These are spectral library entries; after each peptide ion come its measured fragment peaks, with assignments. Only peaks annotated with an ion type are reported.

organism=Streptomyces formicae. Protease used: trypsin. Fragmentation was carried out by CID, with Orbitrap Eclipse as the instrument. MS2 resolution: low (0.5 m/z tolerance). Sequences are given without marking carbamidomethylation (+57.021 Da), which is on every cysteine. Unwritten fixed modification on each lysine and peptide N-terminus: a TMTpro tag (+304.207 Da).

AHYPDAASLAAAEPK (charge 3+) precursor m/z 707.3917
BEGIN PEAKS
451.4		31 y1
548.4		999 y2
549.3		346 y2 isotope
606.8		40 b9-H2O^2
615.9		44 b9^2
651.8		186 b10^2
677.5		243 y3
678.5		70 y3 isotope
686.9		356 b11^2
722.4		147 b12^2
748.5		150 y4
749.5		48 y4 isotope
786.9		817 b13^2
819.5		59 y5
820.5		30 y5 isotope
890.5		45 y6
END PEAKS
ID confidence: secure

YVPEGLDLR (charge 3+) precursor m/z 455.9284
BEGIN PEAKS
288.2		95 y2
391.2		100 y7-H2O^2
397.2		109 b4^2
400.3		999 y7^2
403.2		106 y3
404.3		37 y3 isotope
425.7		78 b5^2
468.3		149 b1
469.2		52 b1 isotope
567.4		947 b2
568.3		443 b2 isotope
573.4		294 y5
END PEAKS
ID confidence: secure

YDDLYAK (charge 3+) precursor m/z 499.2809
BEGIN PEAKS
343.3		415 y3^2
406.2		119 b4^2
451.4		966 y1
487.8		999 b5^2
522.4		913 y2
685.5		111 y3
698.3		97 b3
811.5		762 b4
812.4		191 b4 isotope
974.5		53 b5
END PEAKS
ID confidence: secure

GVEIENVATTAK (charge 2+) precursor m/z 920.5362
BEGIN PEAKS
362.2		115 b1
451.4		521 y1
461.2		179 b2
522.4		359 y2
590.3		454 b3
623.4		406 y3
703.5		464 b4
724.5		534 y4
795.5		917 y5
796.6		139 y5 isotope
832.4		539 b5
833.5		96 b5 isotope
894.5		279 y6
911.5		277 precursor-H2O^2
946.6		482 b6
1008.6		440 y7
1045.6		999 b7
1046.5		123 b7 isotope
1116.6		659 b8
1117.7		92 b8 isotope
1119.6		71 y8-H2O
1137.7		470 y8
1199.7		87 b9-H2O
1217.7		397 b9
1218.5		77 b9 isotope
1250.7		387 y9
1300.7		225 b10-H2O
1318.7		169 b10
1371.8		214 b11-H2O
1379.8		335 y10
1389.7		389 b11
END PEAKS
ID confidence: secure